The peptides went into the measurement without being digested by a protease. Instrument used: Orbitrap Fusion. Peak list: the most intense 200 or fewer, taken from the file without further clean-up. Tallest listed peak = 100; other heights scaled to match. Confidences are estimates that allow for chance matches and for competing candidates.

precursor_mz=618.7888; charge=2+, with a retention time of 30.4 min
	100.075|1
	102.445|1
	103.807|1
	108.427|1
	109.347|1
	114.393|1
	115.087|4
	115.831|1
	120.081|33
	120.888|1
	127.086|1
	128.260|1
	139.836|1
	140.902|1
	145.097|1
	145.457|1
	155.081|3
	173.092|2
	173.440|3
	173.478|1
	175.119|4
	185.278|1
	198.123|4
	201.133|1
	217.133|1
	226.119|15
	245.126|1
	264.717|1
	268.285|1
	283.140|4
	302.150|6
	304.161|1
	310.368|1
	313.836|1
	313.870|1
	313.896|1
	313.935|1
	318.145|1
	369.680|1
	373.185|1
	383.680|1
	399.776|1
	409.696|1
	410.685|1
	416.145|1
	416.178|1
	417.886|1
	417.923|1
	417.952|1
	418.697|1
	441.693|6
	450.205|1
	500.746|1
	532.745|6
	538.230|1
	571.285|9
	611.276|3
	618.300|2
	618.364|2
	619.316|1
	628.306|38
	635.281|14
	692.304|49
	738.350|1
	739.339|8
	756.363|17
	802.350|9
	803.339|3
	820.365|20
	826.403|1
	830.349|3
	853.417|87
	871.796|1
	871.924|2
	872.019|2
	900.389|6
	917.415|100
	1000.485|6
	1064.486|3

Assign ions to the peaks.
175.119 y(1) +R; 304.161 y(2) +E; 538.230 y(4) +SM[+15.9949]; 635.281 y(5) +P; 318.145 y(5)(2+); 692.304 y(6) +G; 820.365 y(7) +Q; 410.685 y(7)(2+); 917.415 y(8) +P; 1064.486 y(9) +F; 532.745 y(9)(2+); 173.092 b(2) +AT; 571.285 y(5)-CH4SO; 628.306 y(6)-CH4SO; 756.363 y(7)-CH4SO; 802.350 y(7)-H2O; 803.339 y(7)-NH3; 853.417 y(8)-CH4SO; 900.389 y(8)-NH3; 450.205 y(8)-H2O(2+); 1000.485 y(9)-CH4SO; 500.746 y(9)-CH4SO(2+); 155.081 b(2)-H2O; 302.150 b(3)-H2O; 145.097 a(2); 198.123 internal PQ-CO; 217.133 internal FP-CO; 226.119 internal PQ; 245.126 internal FP; 283.140 internal PQG; 373.185 internal FPQ; 120.081 imm(F)

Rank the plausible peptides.
ATFPQGPSM[+15.9949]ER (confidence 99%)

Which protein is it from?
Kunitz-type protease inhibitor 1 (SPINT1, O43278), residues 316 to 326.

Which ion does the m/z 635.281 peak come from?
m/z 635.281 is y(5): the last 5 residues (PSMER), charge 1+.